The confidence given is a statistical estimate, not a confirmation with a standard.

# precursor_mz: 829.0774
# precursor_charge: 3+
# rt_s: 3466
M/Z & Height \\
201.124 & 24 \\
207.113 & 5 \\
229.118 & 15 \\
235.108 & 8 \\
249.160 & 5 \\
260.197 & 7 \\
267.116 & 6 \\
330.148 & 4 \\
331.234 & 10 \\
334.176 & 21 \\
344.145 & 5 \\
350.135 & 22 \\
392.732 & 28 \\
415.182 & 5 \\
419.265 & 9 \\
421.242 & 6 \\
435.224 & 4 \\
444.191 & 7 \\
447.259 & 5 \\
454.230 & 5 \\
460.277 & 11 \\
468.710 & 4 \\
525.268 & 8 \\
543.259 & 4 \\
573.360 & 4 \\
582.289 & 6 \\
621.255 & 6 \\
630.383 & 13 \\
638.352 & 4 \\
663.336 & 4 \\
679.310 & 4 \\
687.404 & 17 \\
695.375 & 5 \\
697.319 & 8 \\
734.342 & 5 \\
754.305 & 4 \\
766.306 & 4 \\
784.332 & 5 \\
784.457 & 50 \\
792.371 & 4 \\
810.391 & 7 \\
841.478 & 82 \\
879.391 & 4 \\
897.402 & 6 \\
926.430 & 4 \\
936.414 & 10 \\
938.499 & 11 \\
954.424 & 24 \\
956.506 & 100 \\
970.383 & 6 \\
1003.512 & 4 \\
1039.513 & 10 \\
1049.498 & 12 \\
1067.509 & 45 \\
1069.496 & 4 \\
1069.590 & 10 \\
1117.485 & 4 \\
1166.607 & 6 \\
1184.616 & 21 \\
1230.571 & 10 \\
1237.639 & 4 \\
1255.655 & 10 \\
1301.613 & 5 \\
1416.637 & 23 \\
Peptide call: IGYITDM(ox)SGLYADIDGPGGLEAIK, probability 99%
Monoisotopic mass: 2484.2094 Da; Error: +0.4 ppm; Share of listed intensity explained: 87%; Bonds covered: 18 of 23; Source protein: ABC transporter substrate-binding protein (H16_A3660, Q0K5K4); Residues the ladder does not order: I1-Y3, T5-D6, M7-S8, I23-K24
Assignments: int DI-CO = 201.12; int YA-CO = 207.11; int DI = 229.12; int YA = 235.11; y2 = 260.20; y3 = 331.23; b3 = 334.18; int DID = 344.15; int YAD = 350.14; y8++ = 392.73; int ADID = 415.18; a4 = 419.27; y9++ = 421.24; int GYIT = 435.22; b4 = 447.26; int PGGLE = 454.23; y4 = 460.28; int PGGLEA = 525.27; y5 = 573.36; y6 = 630.38; b6 = 663.34; y7 = 687.40; y8 = 784.46; y9 = 841.48; b8-H2O = 879.39; b8 = 897.40; a9 = 926.43; b9-H2O = 936.41; y10-H2O = 938.50; b9 = 954.42; y10 = 956.51; b10-CH4SO = 1003.51; a10 = 1039.51; b10-H2O = 1049.50; b10 = 1067.51; y11 = 1069.59; y12-H2O = 1166.61; y12 = 1184.62; b11 = 1230.57; y13-H2O = 1237.64; y13 = 1255.66; b12 = 1301.61; b13 = 1416.64

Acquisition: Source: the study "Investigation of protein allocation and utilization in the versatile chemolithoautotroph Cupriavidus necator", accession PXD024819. Source organism: Cupriavidus necator H16. Sample details: strain: H16 (DSM 428); genome: GCA_000009285.2; material: whole cells; setting: chemostat steady state; medium: minimal medium, ammonium limitation (fructose carbon source); dilution rate: 0.25 per hour. Protein digestion was performed with trypsin. Instrument: Q Exactive HF (fragmentation by HCD).